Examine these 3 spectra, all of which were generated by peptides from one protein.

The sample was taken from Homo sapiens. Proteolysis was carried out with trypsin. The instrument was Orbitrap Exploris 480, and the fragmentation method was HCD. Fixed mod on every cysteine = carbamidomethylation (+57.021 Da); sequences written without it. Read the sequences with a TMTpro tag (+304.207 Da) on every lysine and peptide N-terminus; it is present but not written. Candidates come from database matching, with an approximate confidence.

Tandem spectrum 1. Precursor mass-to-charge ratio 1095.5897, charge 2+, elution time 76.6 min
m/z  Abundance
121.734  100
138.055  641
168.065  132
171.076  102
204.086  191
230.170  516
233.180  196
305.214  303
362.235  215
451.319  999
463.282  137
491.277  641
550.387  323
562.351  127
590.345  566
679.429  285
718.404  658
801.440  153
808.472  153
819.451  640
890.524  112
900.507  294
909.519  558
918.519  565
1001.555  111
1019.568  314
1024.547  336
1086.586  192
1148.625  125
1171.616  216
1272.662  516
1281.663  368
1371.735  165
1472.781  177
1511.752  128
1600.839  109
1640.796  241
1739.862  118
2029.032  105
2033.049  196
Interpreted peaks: y1 +K (451.319), y2 +V (550.387), y3 +E (679.429), y4 +E (808.472), y5 +T (909.519), y6 +D (1024.547), y7 +F (1171.616), y8 +T (1272.662), y9 +V (1371.735), y10 +T (1472.781), y11 +Q (1600.839), b1 +G (362.235), b2 +E (491.277), b3 +V (590.345), b4 +Q (718.404), b5 +T (819.451), b6 +V (918.519), b7 +T (1019.568), b9 +FD (1281.663), b11 +TE (1511.752), b12 +E (1640.796), b13 +V (1739.862), b5-H2O (801.440), b6-H2O (900.507), b7-H2O (1001.555), b8-H2O (1148.625), a2 (463.282), a3 (562.351), a6 (890.524), precursor-H2O 2+ (1086.586), whole tag (305.214)
Rank 1: GEVQTVTFDTEEVK (0.99)

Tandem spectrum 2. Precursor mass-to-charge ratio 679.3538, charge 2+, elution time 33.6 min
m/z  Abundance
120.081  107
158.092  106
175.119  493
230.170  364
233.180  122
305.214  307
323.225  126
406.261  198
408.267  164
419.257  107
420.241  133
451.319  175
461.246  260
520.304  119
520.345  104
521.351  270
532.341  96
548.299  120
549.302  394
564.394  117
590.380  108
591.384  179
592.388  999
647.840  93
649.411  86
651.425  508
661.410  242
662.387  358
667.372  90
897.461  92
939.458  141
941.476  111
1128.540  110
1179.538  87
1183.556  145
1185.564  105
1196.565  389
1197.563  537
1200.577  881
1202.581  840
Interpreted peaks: y1 +R (175.119), y5 (461.246), y9 (939.458), b1 +N (419.257), b2 +T (520.304), b3 +F (667.372), b5 +TE (897.461), y1-NH3 (158.092), imm. F (120.081), whole tag (305.214)
Rank 1: NTFTESAGAR (0.99)

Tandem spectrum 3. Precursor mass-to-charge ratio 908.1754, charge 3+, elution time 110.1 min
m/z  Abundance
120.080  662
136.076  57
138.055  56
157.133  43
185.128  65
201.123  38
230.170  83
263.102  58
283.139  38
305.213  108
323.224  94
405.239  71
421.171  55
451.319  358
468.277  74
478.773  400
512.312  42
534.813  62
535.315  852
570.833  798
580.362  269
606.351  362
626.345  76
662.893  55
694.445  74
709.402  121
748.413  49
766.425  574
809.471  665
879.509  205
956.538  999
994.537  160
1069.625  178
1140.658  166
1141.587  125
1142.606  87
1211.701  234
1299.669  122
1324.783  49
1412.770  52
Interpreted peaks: y1 +K (451.319), y2 +E (580.362), y3 +E (709.402), y4 +G (766.425), y5 +I (879.509), y6 +D (994.537), y9 +SAF (1299.669), b1 +Y (468.277), b3 +IL (694.445), b4 +D (809.471), b5 +F (956.538), b6 +I (1069.625), b7 +A (1140.658), b8 +A (1211.701), b9 +L (1324.783), y4-H2O (748.413), IA-CO internal (157.133), IA internal (185.128), DF internal (263.102), SAFD internal (421.171), imm. F (120.080), imm. Y (136.076), whole tag (305.213)
Rank 1: YILDFIAALVSAFDIGEEK (0.99)

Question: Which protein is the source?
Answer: Collagen alpha-1(XII) chain (COL12A1, Q99715).